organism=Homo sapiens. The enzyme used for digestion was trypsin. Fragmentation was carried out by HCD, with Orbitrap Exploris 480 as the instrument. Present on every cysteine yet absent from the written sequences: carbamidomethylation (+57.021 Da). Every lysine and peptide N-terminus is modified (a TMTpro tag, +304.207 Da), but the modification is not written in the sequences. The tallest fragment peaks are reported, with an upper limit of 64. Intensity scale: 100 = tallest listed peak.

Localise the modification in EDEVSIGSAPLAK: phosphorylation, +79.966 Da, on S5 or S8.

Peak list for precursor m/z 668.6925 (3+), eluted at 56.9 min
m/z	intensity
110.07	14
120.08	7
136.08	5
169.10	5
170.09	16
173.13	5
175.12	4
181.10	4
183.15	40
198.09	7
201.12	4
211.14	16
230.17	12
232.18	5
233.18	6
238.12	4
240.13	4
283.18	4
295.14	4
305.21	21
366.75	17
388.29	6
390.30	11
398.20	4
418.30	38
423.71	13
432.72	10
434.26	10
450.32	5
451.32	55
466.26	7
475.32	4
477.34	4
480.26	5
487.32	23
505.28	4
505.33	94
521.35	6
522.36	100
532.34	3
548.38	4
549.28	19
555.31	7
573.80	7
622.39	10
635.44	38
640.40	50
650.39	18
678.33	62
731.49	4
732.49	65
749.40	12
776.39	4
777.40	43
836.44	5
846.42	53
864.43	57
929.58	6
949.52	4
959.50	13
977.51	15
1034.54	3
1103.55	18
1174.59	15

The modification must be on S8, not on S5, to fit b5 at 864.43, b6 at 977.51 and b7 at 1034.54. Site = S8; peptide = EDEVSIGS[Phospho]APLAK.

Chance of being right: 0.99
Annotated peaks: 522.36 is y2; 505.33 is y2-NH3; 732.49 is y4; 678.33 is b3; 864.43 is b5; 451.32 is y1; 846.42 is b5-H2O; 777.40 is b4; 183.15 is int(PL-CO); 635.44 is y3; 305.21 is intact tag; 549.28 is b2; 1103.55 is b8-H3PO4; 366.75 is y4(2+); 211.14 is int(PL); 1174.59 is b9-H3PO4; 977.51 is b6; 959.50 is b6-H2O; 749.40 is a4; 434.26 is b1; 929.58 is y7-H3PO4; 836.44 is a5; 173.13 is int(SI-CO); 169.10 is int(AP); 201.12 is int(SI); 949.52 is a6; 1034.54 is b7